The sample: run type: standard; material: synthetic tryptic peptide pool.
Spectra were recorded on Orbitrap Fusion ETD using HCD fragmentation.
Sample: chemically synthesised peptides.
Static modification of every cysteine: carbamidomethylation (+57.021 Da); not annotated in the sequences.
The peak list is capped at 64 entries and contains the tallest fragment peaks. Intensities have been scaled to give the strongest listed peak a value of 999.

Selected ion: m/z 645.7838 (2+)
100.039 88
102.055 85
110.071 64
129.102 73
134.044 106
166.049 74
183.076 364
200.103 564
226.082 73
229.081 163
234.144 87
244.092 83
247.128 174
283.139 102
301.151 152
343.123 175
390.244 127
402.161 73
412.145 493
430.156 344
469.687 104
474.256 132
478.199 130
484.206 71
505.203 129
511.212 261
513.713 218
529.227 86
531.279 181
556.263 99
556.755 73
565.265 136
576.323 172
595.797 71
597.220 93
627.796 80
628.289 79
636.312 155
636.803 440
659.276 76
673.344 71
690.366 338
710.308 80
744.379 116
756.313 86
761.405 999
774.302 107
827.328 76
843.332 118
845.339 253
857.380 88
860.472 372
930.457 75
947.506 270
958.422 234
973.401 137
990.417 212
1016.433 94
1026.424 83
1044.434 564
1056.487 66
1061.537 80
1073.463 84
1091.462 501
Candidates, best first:
#1 AQTFSGHEDALD [secure]
PTMs: none | Error: +0.5 ppm | Cleavages seen: 6 of 11 | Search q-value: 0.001 | Peptide ends: one end was not made by the enzyme | Residues whose order the peaks leave open: A1-Q2, F4-S5, G6-D9
Ions assigned: 1044.43 b10; 200.10 b2; 1091.46 y10; 183.08 b2-NH3; 513.71 b10-H2O++; 990.42 y9; 247.13 y2; 301.15 b3; 973.40 b9; 478.20 b9-H2O++; 134.04 y1; 283.14 b3-H2O; 1016.43 a10; 756.31 y7; 102.06 E immonium; 1026.42 b10-H2O; 110.07 H immonium